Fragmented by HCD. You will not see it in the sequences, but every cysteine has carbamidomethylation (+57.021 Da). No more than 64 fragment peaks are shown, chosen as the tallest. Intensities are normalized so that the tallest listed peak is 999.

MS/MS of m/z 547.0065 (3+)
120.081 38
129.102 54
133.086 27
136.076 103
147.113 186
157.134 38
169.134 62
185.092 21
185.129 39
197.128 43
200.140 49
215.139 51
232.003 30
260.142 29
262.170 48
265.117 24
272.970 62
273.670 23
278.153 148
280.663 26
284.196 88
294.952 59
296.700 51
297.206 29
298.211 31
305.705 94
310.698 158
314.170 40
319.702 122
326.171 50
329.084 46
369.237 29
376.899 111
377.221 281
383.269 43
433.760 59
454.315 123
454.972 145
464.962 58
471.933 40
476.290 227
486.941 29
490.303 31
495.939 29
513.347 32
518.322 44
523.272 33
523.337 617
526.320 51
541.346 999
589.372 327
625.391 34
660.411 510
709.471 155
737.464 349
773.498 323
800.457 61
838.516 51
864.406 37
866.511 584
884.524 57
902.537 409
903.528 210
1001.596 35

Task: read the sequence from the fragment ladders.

The neutral mass is 1637.998 Da for the 3+ precursor at m/z 547.0065.

From the C-terminus, the y series, with water plus one proton (19.018) as its origin:
y1 147.113: +128.095 = K
y2 278.153: +131.040 = M
y3 377.221: +99.068 = V
y4 476.290: +99.069 = V
y5 589.372: +113.082 = L/I
y6 660.411: +71.039 = A
y7 773.498: +113.087 = L/I
y8 902.537: +129.039 = E
y9 1001.596: +99.059 = V
The gap from the last y ion to the whole peptide (MH+) is 637.41, which corresponds to a stretch of undetermined residues

With a proton (1.007) as the starting point, the b ladder from the N-terminus reads:
b? 454.315: +453.308 = a stretch of undetermined residues
b? 541.346: +87.031 = S
b? 737.464: +196.118 = possibly P + V
b? 866.511: +129.047 = E

Across the two ladders, b 541.346 to the complement of y 1001.596: 97.07 = P

These steps get as far as <gap 453.308>SPVELALVVMK, leaving the gaps open. Any L could be I.

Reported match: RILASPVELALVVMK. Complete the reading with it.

RILA weighs 453.306, for the gap of 453.308.
The peptide's calculated mass is 1637.990 Da.

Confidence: 0.99
Assignments:
y1 +K 147.113
y2 +M 278.153
y3 +V 377.221
y4 +V 476.290
y5 +L 589.372
y6 +A 660.411
y7 +L 773.498
y8 +E 902.537
y9 +V 1001.596
b4 454.315
b5 +S 541.346
b6²⁺ +P 319.702
b7 +V 737.464
b7²⁺ 369.237
b8 +E 866.511
b8²⁺ 433.760
b9²⁺ +L 490.303
y1-H2O 129.102
y2-H2O 260.142
y8-H2O 884.524
b5-H2O 523.337
b5-H2O²⁺ 262.170
b6-H2O²⁺ 310.698
a5 513.347
a7 709.471
a8 838.516
int. LA-CO 157.134
int. PV-CO 169.134
int. SP 185.092
int. LA 185.129
int. PV 197.128
int. ALV 284.196
int. ILA 298.211
int. ELA 314.170
int. PVE 326.171